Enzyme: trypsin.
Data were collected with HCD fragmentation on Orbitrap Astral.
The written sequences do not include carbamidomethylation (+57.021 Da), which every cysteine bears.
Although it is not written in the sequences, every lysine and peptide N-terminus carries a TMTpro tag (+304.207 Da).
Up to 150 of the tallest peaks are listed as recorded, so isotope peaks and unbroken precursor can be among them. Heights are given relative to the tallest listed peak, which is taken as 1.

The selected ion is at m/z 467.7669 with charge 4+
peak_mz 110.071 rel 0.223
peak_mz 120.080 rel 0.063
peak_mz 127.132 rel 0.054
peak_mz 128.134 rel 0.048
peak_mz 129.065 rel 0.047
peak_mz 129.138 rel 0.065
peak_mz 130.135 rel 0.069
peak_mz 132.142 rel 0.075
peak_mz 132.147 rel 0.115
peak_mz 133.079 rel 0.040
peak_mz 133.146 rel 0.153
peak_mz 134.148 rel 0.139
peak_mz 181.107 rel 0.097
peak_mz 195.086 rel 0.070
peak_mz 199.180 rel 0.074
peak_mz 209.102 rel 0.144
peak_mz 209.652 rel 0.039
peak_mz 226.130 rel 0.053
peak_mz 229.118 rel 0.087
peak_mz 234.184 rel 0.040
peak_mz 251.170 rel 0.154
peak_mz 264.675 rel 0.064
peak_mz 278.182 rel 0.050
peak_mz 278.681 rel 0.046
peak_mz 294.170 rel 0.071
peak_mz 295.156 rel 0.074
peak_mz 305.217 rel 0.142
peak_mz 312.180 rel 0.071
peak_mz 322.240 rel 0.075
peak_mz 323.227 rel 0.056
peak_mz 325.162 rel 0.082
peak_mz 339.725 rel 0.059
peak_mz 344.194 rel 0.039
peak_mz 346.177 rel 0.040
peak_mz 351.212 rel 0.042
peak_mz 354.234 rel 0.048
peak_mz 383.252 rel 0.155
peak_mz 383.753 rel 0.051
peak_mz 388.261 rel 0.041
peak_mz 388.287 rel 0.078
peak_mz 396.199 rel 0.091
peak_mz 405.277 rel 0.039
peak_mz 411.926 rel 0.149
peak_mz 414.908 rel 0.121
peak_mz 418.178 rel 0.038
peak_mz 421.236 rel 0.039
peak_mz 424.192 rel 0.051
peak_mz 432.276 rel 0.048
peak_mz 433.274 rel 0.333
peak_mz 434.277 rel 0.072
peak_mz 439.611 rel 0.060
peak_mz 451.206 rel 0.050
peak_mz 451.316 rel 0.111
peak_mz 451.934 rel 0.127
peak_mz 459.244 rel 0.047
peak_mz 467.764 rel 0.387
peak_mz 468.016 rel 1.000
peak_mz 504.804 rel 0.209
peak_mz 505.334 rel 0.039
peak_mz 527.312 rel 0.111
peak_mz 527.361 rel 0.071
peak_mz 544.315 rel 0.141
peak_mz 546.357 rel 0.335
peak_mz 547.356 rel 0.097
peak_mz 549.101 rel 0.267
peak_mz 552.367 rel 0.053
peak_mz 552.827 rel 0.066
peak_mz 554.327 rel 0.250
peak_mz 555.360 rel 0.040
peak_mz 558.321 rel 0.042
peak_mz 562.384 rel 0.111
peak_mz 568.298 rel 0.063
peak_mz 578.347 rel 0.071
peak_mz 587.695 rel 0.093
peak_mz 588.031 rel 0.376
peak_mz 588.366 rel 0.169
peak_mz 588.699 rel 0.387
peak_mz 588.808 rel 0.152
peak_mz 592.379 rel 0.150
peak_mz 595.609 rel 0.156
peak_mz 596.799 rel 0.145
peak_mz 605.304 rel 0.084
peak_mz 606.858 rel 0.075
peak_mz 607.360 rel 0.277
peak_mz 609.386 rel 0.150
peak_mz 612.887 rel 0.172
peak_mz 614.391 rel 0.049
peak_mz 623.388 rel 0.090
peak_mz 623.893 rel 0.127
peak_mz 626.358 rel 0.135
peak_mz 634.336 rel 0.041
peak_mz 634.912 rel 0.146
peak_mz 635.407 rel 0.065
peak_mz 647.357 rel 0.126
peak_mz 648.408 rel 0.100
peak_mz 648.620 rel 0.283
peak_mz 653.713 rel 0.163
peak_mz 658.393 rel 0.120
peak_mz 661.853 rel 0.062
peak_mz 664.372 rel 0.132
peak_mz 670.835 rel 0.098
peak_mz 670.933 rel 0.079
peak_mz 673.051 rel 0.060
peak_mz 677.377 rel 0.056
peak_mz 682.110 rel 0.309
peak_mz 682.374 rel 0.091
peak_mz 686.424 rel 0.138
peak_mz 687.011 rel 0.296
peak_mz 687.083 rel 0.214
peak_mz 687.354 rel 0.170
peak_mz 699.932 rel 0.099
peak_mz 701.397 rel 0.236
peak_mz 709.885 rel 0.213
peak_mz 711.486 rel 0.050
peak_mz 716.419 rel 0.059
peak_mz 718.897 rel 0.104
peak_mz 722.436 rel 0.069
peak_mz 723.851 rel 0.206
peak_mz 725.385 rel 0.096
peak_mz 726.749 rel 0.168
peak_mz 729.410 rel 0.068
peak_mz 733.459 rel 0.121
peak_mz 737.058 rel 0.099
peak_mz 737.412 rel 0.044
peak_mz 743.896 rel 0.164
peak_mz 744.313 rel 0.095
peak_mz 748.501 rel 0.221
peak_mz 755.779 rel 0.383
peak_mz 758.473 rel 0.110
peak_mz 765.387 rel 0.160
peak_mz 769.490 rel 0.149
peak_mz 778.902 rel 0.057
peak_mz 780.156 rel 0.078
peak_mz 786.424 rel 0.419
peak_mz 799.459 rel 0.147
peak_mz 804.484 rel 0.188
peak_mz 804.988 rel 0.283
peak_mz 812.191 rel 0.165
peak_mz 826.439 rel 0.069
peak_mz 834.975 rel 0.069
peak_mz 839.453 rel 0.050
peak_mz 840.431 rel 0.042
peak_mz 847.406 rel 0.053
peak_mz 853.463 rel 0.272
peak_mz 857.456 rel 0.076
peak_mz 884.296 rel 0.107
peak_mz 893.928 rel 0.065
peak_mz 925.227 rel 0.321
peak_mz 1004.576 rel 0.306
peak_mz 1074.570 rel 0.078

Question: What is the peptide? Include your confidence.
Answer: QLLGSAHAVEVFHR
P(correct): 0.98
Other possibilities: none in contention

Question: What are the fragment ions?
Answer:
  786.42 y(6)
  467.76 parent^4
  546.36 b(2)
  433.27 b(1)
  110.07 imm(H)
  709.89 y(13)-17^2
  687.35 y(5)
  133.15 tag reporter
  596.80 y(11)-17^2
  134.15 tag reporter
  647.36 b(10)-17^2
  132.15 tag reporter
  547.36 b(2) 13C
  605.30 y(11)^2
  857.46 y(7)
  132.14 tag reporter
  295.16 y(2)-17
  434.28 b(1) 13C
  312.18 y(2)
  130.14 tag reporter
  129.14 tag reporter
  120.08 imm(F)
  661.85 y(12)^2
  127.13 tag reporter
  839.45 y(7)-18
  128.13 tag reporter
  459.24 y(3)
  840.43 y(7)-17
  558.32 y(4)
  405.28 a(1)